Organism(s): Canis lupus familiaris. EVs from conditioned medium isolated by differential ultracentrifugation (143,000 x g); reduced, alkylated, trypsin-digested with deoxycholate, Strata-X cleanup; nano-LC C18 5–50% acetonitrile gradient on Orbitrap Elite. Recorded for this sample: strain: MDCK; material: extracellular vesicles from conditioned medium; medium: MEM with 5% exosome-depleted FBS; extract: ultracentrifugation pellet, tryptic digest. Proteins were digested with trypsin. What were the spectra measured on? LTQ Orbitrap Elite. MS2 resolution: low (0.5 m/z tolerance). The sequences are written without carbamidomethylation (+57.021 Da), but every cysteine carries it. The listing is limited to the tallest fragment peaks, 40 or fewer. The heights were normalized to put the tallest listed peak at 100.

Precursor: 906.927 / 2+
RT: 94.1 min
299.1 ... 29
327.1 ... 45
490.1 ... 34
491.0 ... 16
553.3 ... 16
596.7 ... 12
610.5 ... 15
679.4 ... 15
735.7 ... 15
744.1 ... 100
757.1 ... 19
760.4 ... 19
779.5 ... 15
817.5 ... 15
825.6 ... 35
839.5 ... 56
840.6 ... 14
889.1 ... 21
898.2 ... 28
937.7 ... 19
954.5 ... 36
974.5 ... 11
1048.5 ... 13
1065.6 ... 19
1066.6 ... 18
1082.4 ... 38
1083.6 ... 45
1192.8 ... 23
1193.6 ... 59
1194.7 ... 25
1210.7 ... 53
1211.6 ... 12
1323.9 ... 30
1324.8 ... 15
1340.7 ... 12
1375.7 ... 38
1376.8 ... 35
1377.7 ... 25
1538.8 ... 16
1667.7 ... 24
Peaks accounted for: 553.3 is y4, 610.5 is y5, 839.5 is y7, 954.5 is y8, 1082.4 is y9, 1210.7 is y10, 1323.9 is y11, 744.1 is y12^2, 825.6 is y13^2, 327.1 is b2, 490.1 is b3, 974.5 is b7, 1375.7 is b11, 1538.8 is b12, 1065.6 is y9-17, 1193.6 is y10-17, 299.1 is a2, 898.2 is p-18^2, 840.6 is y7+i, 1194.7 is y10-17+i, 1211.6 is y10+i, 1324.8 is y11+i, 1376.8 is b11+i
Candidate: YYYIQQDTKGDYQK (0.99)
Modifications: none
Calculated mass: 1811.8366 Da
Explained intensity: 70%
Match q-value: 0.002